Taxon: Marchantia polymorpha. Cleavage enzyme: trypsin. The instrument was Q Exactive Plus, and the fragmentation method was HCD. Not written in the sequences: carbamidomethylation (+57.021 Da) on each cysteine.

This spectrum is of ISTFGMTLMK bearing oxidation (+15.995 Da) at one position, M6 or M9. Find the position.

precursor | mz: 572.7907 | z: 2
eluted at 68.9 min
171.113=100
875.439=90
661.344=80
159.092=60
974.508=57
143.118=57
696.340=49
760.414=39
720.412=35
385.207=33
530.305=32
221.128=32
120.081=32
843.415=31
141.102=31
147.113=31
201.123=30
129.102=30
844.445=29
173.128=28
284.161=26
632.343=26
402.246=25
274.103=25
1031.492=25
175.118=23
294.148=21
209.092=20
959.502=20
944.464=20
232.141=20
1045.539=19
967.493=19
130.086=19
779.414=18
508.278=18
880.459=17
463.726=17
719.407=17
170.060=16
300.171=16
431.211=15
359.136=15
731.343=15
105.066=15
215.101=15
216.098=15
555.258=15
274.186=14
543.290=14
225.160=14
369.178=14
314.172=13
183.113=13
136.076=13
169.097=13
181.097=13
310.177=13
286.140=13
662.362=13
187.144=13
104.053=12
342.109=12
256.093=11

M9 bears the modification, and the peptide is ISTFGMTLM[Oxidation]K. Compatible with y2 at 294.148 and y4 at 508.278: M9. Not compatible: M6.

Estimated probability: 0.99
Labelled peaks:
147.113 → y1
294.148 → y2
508.278 → y4
696.340 → y6
843.415 → y7
944.464 → y8
1031.492 → y9
201.123 → b2
129.102 → y1-H2O
130.086 → y1-NH3
632.343 → y6-CH4SO
779.414 → y7-CH4SO
880.459 → y8-CH4SO
463.726 → y8-H2O++
967.493 → y9-CH4SO
183.113 → b2-H2O
284.161 → b3-H2O
173.128 → a2
104.053 → immonium M
120.081 → immonium F